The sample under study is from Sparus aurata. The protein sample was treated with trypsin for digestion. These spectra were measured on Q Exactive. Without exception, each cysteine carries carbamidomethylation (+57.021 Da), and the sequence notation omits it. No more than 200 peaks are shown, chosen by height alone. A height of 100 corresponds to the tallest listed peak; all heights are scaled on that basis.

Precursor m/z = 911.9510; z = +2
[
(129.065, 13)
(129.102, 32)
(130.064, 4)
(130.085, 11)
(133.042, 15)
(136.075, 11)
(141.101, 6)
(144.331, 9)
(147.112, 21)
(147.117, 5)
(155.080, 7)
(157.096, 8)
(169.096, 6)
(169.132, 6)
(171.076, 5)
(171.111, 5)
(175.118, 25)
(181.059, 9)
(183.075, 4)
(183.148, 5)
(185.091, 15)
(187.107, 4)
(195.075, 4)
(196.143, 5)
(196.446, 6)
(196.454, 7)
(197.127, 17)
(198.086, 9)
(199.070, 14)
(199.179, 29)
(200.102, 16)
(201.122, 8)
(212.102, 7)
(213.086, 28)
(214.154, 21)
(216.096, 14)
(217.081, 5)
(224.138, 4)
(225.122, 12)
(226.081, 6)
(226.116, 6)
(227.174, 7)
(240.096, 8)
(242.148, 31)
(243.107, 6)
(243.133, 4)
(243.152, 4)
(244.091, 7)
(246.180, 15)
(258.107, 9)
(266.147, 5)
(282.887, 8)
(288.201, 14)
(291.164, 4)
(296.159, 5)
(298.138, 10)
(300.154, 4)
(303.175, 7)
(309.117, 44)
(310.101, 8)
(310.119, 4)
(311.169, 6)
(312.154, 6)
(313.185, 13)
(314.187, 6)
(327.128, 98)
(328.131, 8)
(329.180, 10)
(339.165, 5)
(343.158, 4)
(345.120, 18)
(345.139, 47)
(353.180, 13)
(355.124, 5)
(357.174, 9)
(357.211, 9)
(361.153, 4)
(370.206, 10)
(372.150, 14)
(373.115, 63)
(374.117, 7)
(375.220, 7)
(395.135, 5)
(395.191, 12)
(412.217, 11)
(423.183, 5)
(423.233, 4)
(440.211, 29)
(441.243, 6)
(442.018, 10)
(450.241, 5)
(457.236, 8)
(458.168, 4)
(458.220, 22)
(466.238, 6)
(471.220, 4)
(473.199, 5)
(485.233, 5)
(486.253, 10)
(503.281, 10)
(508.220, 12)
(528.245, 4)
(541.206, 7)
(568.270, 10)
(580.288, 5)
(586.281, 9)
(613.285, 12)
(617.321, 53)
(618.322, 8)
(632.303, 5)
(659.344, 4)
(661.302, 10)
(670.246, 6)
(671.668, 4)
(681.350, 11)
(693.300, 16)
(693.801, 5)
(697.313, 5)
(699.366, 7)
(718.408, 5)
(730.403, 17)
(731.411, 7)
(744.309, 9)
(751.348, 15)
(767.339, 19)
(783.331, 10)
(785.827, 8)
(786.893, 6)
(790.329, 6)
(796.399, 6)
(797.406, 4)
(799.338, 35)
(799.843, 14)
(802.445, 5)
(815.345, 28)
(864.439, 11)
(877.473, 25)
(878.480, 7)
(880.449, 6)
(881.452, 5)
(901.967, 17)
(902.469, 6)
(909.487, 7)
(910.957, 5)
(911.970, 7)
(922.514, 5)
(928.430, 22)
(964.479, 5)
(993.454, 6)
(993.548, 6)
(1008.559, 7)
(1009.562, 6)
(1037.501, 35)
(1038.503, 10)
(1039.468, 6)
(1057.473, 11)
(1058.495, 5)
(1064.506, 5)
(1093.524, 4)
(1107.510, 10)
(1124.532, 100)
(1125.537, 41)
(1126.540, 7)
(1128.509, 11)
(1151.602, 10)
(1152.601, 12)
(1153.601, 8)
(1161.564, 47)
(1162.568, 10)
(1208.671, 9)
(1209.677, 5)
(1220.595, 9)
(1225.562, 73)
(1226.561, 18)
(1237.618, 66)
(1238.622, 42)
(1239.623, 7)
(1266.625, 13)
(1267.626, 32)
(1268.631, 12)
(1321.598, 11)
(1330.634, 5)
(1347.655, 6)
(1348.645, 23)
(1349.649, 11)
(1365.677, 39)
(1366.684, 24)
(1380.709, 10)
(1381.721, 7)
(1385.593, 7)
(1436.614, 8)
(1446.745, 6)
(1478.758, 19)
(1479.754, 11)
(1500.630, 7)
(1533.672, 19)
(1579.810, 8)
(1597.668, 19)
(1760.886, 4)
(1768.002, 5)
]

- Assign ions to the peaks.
  129.102,y1-H2O
130.085,y1-NH3
133.042,C(cam) immonium
147.112,y1
199.070,b2-H2O
217.081,b2
246.180,y2
311.169,int. SQL-H2O
327.128,b3-H2O
328.131,b3-H2O isotope
329.180,int. SQL
339.165,int. QEV-H2O
345.139,b3
357.174,int. QEV
357.211,y3-H2O
361.153,int. LSC
370.206,int. QLQ
372.150,int. NQE
375.220,y3
395.135,int. SCF
440.211,b4-H2O
457.236,int. SQLQ
458.220,b4
471.220,int. NQEV
485.233,int. INQE
486.253,y4-NH3
503.281,y4
508.220,int. LSCF
568.270,b5-H2O
586.281,b5
617.321,y5
618.322,y5 isotope
681.350,b6-H2O
699.366,b6
730.403,y6
731.411,y6 isotope
877.473,y7
878.480,y7 isotope
1037.501,y8
1038.503,y8 isotope
1107.510,y9-NH3
1124.532,y9
1125.537,y9 isotope
1126.540,y9 2nd isotope
1220.595,y10-NH3
1237.618,y10
1238.622,y10 isotope
1239.623,y10 2nd isotope
1347.655,y11-H2O
1348.645,y11-NH3
1349.649,y11-NH3 isotope
1365.677,y11
1366.684,y11 isotope
1478.758,y12
1479.754,y12 isotope

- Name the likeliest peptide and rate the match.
  ESQLQLSCFINQEVK (very strong)
Apparently also in the isolation window: LIPDCPAELAMM[+15.9949]YQR [z=2] - y1 175.118, b2 227.174, y2 303.175, y3 466.238, y5 744.309, y6 815.345, y7 928.430, y8 1057.473, y9 1128.509, y10 1225.562, y11 1385.593, y12 1500.630, y13 1597.668